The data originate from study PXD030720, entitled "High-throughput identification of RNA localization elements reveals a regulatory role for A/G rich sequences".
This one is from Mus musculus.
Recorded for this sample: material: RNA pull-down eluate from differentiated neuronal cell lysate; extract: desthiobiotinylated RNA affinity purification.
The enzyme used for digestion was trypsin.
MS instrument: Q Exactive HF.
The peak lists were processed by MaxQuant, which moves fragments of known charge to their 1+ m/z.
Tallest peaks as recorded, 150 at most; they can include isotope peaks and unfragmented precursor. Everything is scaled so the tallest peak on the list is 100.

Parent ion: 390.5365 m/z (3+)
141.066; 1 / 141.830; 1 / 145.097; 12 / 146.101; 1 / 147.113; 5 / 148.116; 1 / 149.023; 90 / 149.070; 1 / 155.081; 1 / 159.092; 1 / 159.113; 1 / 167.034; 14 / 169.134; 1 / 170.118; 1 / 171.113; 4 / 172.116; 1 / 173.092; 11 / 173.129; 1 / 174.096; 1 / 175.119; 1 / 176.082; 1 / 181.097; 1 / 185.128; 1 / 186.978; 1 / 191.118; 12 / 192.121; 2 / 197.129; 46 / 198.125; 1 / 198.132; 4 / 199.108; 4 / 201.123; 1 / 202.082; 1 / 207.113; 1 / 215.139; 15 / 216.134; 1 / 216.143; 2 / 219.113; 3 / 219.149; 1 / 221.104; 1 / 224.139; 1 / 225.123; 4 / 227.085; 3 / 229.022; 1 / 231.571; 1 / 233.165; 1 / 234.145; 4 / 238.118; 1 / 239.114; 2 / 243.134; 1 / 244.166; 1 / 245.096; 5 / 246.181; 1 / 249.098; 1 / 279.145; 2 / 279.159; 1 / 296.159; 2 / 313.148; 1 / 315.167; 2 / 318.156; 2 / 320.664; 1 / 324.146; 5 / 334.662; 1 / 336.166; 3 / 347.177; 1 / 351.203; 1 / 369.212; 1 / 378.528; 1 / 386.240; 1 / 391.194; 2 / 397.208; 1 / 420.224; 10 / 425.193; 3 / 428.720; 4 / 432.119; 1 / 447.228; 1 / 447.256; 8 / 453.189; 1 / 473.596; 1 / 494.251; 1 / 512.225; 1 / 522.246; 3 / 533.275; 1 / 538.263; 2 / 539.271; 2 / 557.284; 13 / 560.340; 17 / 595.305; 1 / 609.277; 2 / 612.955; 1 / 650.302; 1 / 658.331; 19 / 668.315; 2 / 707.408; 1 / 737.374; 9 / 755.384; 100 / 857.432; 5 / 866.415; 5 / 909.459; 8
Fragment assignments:
y1 +K	147.113
y2 +S	234.145
y3 +W	420.224
y4 +H	557.284
y4++	279.145
y5 +T	658.331
y6 +P	755.384
y7++ +T	428.720
b2 +EI	243.134
y2-H2O	216.134
y4-H2O	539.271
y5-H2O++	320.664
y6-H2O	737.374
y8-H2O	909.459
b2-H2O	225.123
b3-H2O	296.159
b4-H2O	397.208
b6-H2O	595.305
a2	215.139
internal AT-CO	145.097
internal AT-H2O	155.081
internal TP-CO	171.113
internal AT	173.092
internal TP-H2O	181.097
internal IA	185.128
internal TP	199.108
internal TH-H2O	221.104
internal TH	239.114
internal PTH-H2O	318.156
internal HW	324.146
internal PTH	336.166
internal THW	425.193
internal THWS	512.225
internal PTHW	522.246
internal PTHWS	609.277
imm. W	159.092
internal AT-CO isotope	146.101
y1 isotope	148.116
internal TP-CO isotope	172.116
internal AT isotope	174.096
a2 isotope	216.143
Assignment: EIATPTHWSK (very strong)
Mods: none; Error: -0.0 ppm; Backbone bonds with an ion: 8 of 9; Source protein: Cell division cycle and apoptosis regulator protein 1 (Ccar1, Q8CH18); Taxon: Mus musculus